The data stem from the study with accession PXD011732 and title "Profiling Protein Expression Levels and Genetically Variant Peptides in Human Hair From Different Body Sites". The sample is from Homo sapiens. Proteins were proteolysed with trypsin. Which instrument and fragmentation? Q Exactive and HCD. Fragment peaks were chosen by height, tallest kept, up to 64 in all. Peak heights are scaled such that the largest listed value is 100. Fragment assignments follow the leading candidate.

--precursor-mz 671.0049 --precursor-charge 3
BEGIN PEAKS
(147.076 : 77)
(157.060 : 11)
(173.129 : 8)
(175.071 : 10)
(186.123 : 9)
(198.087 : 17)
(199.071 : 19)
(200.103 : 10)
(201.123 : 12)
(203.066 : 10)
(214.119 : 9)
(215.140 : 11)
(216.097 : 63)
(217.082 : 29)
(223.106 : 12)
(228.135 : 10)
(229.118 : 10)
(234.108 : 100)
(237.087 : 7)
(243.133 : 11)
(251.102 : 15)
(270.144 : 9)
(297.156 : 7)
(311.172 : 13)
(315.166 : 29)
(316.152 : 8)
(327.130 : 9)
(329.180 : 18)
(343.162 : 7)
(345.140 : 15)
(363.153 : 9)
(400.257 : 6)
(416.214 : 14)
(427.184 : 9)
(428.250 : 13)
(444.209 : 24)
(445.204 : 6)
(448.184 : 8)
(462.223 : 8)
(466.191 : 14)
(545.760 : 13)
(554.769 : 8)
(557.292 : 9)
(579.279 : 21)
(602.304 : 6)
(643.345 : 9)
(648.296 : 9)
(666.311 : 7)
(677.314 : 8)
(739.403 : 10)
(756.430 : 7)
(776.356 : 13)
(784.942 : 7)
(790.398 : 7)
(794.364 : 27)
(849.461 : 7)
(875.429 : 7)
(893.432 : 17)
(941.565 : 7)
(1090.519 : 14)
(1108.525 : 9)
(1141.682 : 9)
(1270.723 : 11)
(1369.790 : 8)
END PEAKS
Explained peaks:
- y1, 147.076
- int. SS-H2O, 157.060
- int. LS-CO, 173.129
- int. SS, 175.071
- int. NV-CO, 186.123
- int. LS, 201.123
- int. NV, 214.119
- int. IT, 215.140
- y2-H2O, 216.097
- y2-NH3, 217.082
- a2, 223.106
- int. QV, 228.135
- int. VE, 229.118
- y2, 234.108
- b2, 251.102
- int. SQV-H2O, 297.156
- int. SQL-H2O, 311.172
- int. SQV, 315.166
- int. VES, 316.152
- int. SQL, 329.180
- int. NVE, 343.162
- y3-H2O, 345.140
- y3, 363.153
- int. SSQL, 416.214
- int. LSQV, 428.250
- y4-H2O, 444.209
- b4-H2O, 448.184
- y4, 462.223
- b4, 466.191
- b5, 579.279
- b6-H2O, 648.296
- b6, 666.311
- y6, 677.314
- b7-H2O, 776.356
- y7, 790.398
- b7, 794.364
- b8-H2O, 875.429
- b8, 893.432
- b10-H2O, 1090.519
- b10, 1108.525
Peptide: YSSQLSQVQSLITNVESQ [99%]
PTMs: none
Precursor error: +1.1 ppm
Cleavages seen: 13 of 17
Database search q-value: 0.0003
Cleavage: one end was not made by the enzyme